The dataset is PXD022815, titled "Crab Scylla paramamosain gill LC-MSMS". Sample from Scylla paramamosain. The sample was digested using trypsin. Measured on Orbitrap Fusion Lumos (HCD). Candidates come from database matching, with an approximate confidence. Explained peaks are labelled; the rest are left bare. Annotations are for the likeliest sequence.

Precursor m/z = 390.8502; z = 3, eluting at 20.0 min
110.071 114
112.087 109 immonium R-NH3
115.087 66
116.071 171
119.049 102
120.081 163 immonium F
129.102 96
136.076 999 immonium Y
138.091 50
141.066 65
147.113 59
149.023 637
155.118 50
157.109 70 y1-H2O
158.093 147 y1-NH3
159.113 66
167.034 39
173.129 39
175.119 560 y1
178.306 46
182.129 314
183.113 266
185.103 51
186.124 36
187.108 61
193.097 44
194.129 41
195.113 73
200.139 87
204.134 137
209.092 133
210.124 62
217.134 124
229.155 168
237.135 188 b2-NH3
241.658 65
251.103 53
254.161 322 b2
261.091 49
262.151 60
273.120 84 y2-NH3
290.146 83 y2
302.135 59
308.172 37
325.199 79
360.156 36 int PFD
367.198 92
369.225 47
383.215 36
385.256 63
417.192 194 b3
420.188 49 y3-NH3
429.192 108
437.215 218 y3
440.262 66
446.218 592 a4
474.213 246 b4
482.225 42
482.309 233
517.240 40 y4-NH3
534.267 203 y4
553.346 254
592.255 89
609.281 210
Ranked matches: {"RPM(diox)GYPFDR": "strong"}
Chemical formula: C51H75N15O15S | Share of listed intensity explained: 47% | Measured neutral mass: 1169.529 Da | Order taken from the database: R1-P2